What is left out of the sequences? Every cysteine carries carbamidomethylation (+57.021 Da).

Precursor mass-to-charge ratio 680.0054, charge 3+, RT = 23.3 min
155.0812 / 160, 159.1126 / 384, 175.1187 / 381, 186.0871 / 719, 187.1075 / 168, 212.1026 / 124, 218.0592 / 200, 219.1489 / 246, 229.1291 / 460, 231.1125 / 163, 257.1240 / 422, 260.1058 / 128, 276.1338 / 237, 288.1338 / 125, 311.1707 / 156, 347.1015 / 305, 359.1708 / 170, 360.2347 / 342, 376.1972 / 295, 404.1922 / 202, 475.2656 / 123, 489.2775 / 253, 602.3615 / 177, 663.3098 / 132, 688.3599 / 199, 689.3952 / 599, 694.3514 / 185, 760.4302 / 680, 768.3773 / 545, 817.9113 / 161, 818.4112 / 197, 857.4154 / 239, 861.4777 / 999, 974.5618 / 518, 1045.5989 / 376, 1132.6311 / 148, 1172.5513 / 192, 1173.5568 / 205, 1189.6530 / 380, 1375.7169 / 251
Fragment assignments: 175.1187 y1, 360.2347 y3, 489.2775 y4, 602.3615 y5, 689.3952 y6, 760.4302 y7, 861.4777 y8, 974.5618 y9, 1045.5989 y10, 1132.6311 y11, 1189.6530 y12, 1375.7169 y14, 688.3599 y14(2+), 768.3773 y15(2+), 817.9113 y16(2+), 186.0871 b3, 257.1240 b4, 404.1922 b5, 229.1291 a4, 376.1972 a5, 218.0592 internal CG, 260.1058 internal VC, 276.1338 internal GAF, 347.1015 internal CGE, 818.4112 y16(2+) 13C
Hits:
1. GAGAFVCGEGSALTASIEGKR - 99%
Modified residues: only the fixed ones | Precursor error: -0.3 ppm | Share of listed intensity explained: 77% | Bond coverage: 16 of 20 | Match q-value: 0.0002 | Observed mass: 2036.994 Da

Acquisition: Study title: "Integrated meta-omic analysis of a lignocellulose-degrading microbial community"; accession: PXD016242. Sample conditions: organism: SEM1b microbial consortium (Ruminiclostridium thermocellum, Coprothermobacter proteolyticus, Methanothermobacter thermautotrophicus and others); material: cells from culture; medium: spruce cellulose medium; time: 13 h. Digestion protease: trypsin. The fragmentation method was HCD, and the measurements were made on Q Exactive.